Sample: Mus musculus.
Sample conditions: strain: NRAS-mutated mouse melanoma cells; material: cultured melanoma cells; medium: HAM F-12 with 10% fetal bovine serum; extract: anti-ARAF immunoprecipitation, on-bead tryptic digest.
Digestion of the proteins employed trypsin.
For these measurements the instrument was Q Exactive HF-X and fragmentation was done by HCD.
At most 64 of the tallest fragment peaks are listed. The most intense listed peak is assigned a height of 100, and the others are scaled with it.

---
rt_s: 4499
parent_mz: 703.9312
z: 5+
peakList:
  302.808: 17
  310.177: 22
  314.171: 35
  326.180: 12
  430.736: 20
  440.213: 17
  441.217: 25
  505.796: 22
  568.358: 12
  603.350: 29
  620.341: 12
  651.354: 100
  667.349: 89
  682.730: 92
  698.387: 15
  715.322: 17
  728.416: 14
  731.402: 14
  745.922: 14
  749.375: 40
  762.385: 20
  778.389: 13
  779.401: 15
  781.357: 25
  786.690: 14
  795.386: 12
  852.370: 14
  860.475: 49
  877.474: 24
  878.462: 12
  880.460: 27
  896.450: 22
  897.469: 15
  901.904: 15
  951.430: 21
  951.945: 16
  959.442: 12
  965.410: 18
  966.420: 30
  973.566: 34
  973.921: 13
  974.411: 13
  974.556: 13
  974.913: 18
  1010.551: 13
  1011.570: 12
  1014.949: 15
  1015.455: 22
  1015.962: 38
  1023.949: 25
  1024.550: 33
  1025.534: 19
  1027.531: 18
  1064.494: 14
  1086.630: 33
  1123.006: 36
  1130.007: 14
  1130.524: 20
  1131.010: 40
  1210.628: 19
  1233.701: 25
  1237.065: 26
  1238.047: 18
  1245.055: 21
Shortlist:
- DVVVDLVCYRRNGHNEM[Oxidation]DEPMFTQPLMYK, probability 55%
- DVVVDLVCYRRNGHNEMDEPM[Oxidation]FTQPLMYK, probability 35%
Positional isomers that this scan does not fully resolve.
Organism: Mus musculus
Peak annotations for the leading candidate: 651.354 = y5, 1131.010 = b19^2, 314.171 = b3, 880.460 = y7, 441.217 = y3, 310.177 = y2, 1245.055 = b21^2, 762.385 = y6-17, 1027.531 = y8, 786.690 = b20^3, 326.180 = y5^2
Another precursor seems to contribute: NRIAIYELLFKEGVM[Oxidation]VAK, 3+, precursor 704.06. Ions: 568.358 = b5, 620.341 = y6, 1024.550 = y9, 1086.630 = b9, 1233.701 = b10